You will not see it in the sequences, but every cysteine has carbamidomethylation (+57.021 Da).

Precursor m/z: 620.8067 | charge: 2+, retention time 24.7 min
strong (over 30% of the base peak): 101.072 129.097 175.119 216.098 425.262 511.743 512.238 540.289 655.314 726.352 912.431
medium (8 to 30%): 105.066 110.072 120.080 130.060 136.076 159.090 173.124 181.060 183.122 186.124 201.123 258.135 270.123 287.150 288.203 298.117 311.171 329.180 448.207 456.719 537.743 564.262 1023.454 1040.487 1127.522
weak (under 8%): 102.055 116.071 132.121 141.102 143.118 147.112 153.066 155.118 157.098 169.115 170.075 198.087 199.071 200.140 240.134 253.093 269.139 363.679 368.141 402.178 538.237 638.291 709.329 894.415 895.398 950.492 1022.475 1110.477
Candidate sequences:
#1 ISQWADDHLR (very high, 99%)
Calculated monoisotopic mass: 1239.5996 Da
Precursor error: -0.6 ppm
Explained intensity: 71%
Backbone bonds with an ion: 9 of 9
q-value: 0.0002
Protein match: Protein C3orf33 (C3orf33, Q6P1S2)
Order not fixed by the main ion series: none
Marked peaks: y(7) (912.43) | y(6) (726.35) | immonium Q (101.07) | y(3) (425.26) | y(1) (175.12) | y(8)-NH3^2+ (512.24) | y(4) (540.29) | y(5) (655.31) | int SQ (216.10) | y(8)-H2O^2+ (511.74) | immonium W (159.09) | b(3)-H2O (311.17) | y(9) (1127.52) | y(2) (288.20) | immonium H (110.07) | b(2) (201.12) | y(7)-NH3^2+ (448.21) | y(8)-NH3 (1023.45) | y(8) (1040.49) | y(7)^2+ (456.72) | y(9)^2+ (564.26) | b(3) (329.18) | y(6)^2+ (363.68) | int SQ-H2O (198.09) | y(7)-NH3 (895.40) | int SQW (402.18) | int DH (253.09) | y(5)-NH3 (638.29) | y(8)-H2O (1022.48) | y(6)-NH3 (709.33) | y(7)-H2O (894.42)

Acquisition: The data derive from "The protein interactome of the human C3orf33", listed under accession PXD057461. Species of origin: Homo sapiens. Conditions of this sample: strain: U2OS; material: cells; genotype: stable expression of 3xFlag-tagged C3orf33; treatment: anti-Flag affinity purification; medium: DMEM high glucose with 10% FBS; extract: anti-Flag bead eluate (3xFlag peptide competition). The protease used was trypsin. Spectra from Q Exactive.